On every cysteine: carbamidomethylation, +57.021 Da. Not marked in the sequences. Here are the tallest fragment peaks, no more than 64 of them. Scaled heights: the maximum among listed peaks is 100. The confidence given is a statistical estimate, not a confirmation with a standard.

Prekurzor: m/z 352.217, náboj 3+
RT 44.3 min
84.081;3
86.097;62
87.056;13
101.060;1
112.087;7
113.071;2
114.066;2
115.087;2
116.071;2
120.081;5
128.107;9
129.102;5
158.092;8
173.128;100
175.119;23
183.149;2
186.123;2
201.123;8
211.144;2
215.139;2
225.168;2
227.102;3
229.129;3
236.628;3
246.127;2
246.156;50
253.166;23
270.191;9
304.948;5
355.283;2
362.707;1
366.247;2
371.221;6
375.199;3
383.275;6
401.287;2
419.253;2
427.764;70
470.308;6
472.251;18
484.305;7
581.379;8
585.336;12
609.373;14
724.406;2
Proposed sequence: SLLRLPEAR (very high)
PTMs: none
Formula: C46H83N15O13
Theoretical neutral mass: 1053.6295 Da
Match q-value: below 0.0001
From protein: 2-oxoglutarate dehydrogenase E1 component/KDG C-terminal domain-containing protein (DPMN_024576, A0A9D4LPZ9)
Protein's organism: Dreissena polymorpha
Order not shown by the fragments: none
Peak labels:
- 86.097: Imm-L/I
- 112.087: Imm-R-NH3
- 158.092: y1-NH3
- 173.128: a2
- 175.119: y1
- 183.149: int(LP-CO)
- 201.123: b2
- 211.144: int(LP)
- 227.102: int(PE)
- 229.129: y2-NH3
- 236.628: y4(2+)
- 246.156: y2
- 270.191: int(LR)
- 362.707: y6-NH3(2+)
- 371.221: y6(2+)
- 375.199: y3
- 383.275: int(LLR)
- 419.253: y7-NH3(2+)
- 427.764: y7(2+)
- 470.308: b4
- 472.251: y4
- 484.305: y8(2+)
- 585.336: y5
- 724.406: y6-NH3

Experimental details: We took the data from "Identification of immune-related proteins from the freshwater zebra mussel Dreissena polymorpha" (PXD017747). Source species: Dreissena polymorpha. Protease for the digest: trypsin. Spectra from Q Exactive HF.